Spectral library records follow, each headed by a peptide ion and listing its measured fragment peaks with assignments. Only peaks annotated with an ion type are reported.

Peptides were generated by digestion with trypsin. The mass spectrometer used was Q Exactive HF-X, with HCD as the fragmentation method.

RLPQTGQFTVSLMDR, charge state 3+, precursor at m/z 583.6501
101.072, 113 immonium Q
120.082, 927 immonium F
173.131, 211 int TV-CO
175.121, 312 y1
186.090, 139 int GQ
201.126, 111 int TV
249.126, 336 int FT
270.196, 183 b2
318.189, 129 b6-H2O^2
421.191, 212 y3
495.310, 298 b4
506.279, 116 b9-H2O^2
515.280, 109 b9^2
534.276, 236 y4
596.360, 125 b5
621.310, 999 y5
653.380, 195 b6
720.379, 506 y6
781.441, 519 b7
821.428, 424 y7
928.516, 138 b8
968.499, 312 y8
1011.544, 101 b9-H2O
Confidence in the match: 0.99

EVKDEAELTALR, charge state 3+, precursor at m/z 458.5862
102.057, 353 a1
175.121, 322 y1
201.126, 719 a2
229.121, 166 b2
288.206, 251 y2
359.244, 426 y3
460.293, 999 y4
573.377, 421 y5
583.278, 184 b5-H2O
654.319, 148 b6-H2O
Confidence in the match: 0.99

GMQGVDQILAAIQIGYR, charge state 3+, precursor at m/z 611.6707
101.072, 376 immonium Q
136.077, 114 immonium Y
157.135, 115 int LA-CO
161.076, 254 a2
175.121, 185 y1
185.131, 133 int LA
187.110, 102 int VD-CO
189.071, 200 b2
215.105, 153 int VD
242.154, 140 int QI
244.094, 241 int DQ
338.188, 147 y2
395.208, 663 y3
400.189, 97 int QGVD
508.293, 589 y4
619.329, 132 y5-NH3
636.355, 949 y5
716.312, 146 b7
749.441, 482 y6
820.479, 617 y7
829.399, 327 b8
891.516, 999 y8
1004.593, 442 y9
1084.562, 95 b11
Confidence in the match: 0.99

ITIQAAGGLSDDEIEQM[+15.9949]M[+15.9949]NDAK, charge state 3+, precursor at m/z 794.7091
102.057, 331 immonium E
129.104, 325 y1-H2O
147.115, 554 y1
187.147, 336 a2
197.131, 318 b2-H2O
200.142, 308 y2-H2O
201.126, 322 y2-NH3
215.142, 801 b2
218.153, 556 y2
242.152, 414 int IQ
243.136, 258 int EI
245.080, 304 int DE
310.216, 381 b3-H2O
333.180, 266 y3
447.224, 322 y4
527.324, 245 b5
594.260, 386 y5
712.411, 695 b8
741.299, 551 y6
869.356, 542 y7
934.401, 497 y8-CH4SO
998.405, 999 y8
1111.492, 273 y9
1271.626, 294 b13
Confidence in the match: 0.99

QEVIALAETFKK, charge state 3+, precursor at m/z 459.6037
102.057, 160 immonium E
120.082, 261 immonium F
129.104, 585 y1-H2O
147.115, 235 y1
157.136, 506 int IA-CO
185.131, 415 int IA
185.167, 331 int VI-CO
201.090, 127 int AE
213.162, 167 int VI
240.101, 124 b2-H2O
241.084, 170 b2-NH3
258.112, 139 b2
275.211, 218 y2
276.174, 179 int FK
317.686, 120 y5-H2O^2
339.171, 174 b3-H2O
340.153, 158 b3-NH3
362.210, 207 y6^2
418.753, 230 y7^2
422.281, 153 y3
452.256, 269 b4-H2O
453.242, 172 b4-NH3
453.600, 122 precursor-H2O^3
454.272, 377 y8^2
510.814, 194 y9^2
523.290, 615 b5-H2O
541.305, 191 b5
634.363, 133 y5-H2O
636.379, 211 b6-H2O
652.375, 496 y5
723.412, 999 y6
836.497, 295 y7
907.535, 309 y8
Confidence in the match: 0.99